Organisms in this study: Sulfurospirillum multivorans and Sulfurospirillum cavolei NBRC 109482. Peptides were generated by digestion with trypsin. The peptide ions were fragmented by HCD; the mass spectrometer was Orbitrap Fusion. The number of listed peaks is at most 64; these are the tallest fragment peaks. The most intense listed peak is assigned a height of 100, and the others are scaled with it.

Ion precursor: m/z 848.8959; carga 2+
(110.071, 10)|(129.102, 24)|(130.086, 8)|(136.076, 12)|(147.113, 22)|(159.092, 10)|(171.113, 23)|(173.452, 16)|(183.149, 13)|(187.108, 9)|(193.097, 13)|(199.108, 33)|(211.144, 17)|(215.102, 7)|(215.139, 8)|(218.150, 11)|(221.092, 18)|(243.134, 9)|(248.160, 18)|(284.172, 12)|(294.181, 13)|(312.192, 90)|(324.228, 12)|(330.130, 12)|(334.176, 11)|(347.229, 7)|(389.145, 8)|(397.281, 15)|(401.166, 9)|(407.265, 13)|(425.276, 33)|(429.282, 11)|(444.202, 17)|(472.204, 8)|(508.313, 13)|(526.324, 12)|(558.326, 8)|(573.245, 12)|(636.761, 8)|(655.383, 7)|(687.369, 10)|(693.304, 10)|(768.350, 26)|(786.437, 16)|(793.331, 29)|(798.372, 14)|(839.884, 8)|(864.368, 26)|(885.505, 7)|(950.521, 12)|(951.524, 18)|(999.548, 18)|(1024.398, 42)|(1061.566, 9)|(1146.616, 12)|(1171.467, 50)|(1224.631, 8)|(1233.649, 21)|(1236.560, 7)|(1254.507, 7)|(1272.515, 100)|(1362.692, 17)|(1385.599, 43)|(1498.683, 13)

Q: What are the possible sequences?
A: TPIITFC[+57.0215]AGYEC[+57.0215]HK
Probability: 99%

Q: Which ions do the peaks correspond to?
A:
* 147.113 = y1
* 284.172 = y2
* 444.202 = y3
* 573.245 = y4
* 793.331 = y6
* 864.368 = y7
* 1024.398 = y8
* 1171.467 = y9
* 1272.515 = y10
* 636.761 = y10 2+
* 1385.599 = y11
* 693.304 = y11 2+
* 1498.683 = y12
* 798.372 = y13 2+
* 199.108 = b2
* 312.192 = b3
* 425.276 = b4
* 526.324 = b5
* 129.102 = y1-H2O
* 130.086 = y1-NH3
* 1254.507 = y10-H2O
* 294.181 = b3-H2O
* 407.265 = b4-H2O
* 508.313 = b5-H2O
* 655.383 = b6-H2O
* 171.113 = a2
* 397.281 = a4
* 839.884 = parent-H2O 2+
* 183.149 = internal PI-CO
* 211.144 = internal PI
* 215.139 = internal IT
* 324.228 = internal PII
* 110.071 = imm H
* 136.076 = imm Y
Probably mixed in: GYIESFNVVEEGPKK, 2+, precursor 848.43. Ions: b2 221.092, b3 334.176, y4 429.282, y5 558.326, y6 687.369, y7 786.437, y8 885.505, y9 999.548, y10 1146.616, y11 1233.649, y12 1362.692